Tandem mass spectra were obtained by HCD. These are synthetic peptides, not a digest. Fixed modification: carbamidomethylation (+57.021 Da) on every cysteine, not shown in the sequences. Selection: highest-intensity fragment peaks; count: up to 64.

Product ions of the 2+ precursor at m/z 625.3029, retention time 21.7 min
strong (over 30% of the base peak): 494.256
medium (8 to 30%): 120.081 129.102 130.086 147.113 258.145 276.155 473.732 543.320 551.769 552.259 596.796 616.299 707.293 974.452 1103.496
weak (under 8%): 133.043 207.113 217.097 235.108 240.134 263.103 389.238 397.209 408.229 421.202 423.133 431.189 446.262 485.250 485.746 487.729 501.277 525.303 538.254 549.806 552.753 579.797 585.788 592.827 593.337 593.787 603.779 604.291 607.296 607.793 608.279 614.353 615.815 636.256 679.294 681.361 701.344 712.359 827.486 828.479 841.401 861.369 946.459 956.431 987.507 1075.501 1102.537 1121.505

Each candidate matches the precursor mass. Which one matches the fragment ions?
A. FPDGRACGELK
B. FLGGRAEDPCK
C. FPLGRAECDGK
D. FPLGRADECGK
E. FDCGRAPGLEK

Result: E, FDCGRAPGLEK. b and y ions that find a matching peak: 9 for A, 5 for B, 5 for C, 5 for D and 20 for E.

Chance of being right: 99%
Peak assignments: 147.113 y1; 276.155 y2; 389.238 y3; 446.262 y4; 543.320 y5; 614.353 y6; 987.507 y9; 494.256 y9^2; 1102.537 y10; 551.769 y10^2; 263.103 b2; 423.133 b3; 636.256 b5; 707.293 b6; 861.369 b8; 431.189 b8^2; 974.452 b9; 487.729 b9^2; 1103.496 b10; 552.259 b10^2; 129.102 y1-18; 130.086 y1-17; 258.145 y2-18; 525.303 y5-18; 485.250 y9-18^2; 485.746 y9-17^2; 956.431 b9-18; 235.108 a2; 946.459 a9; 1075.501 a10; 616.299 p-18^2; 397.209 int PGLE; 120.081 imm(F); 133.043 imm(C(cam))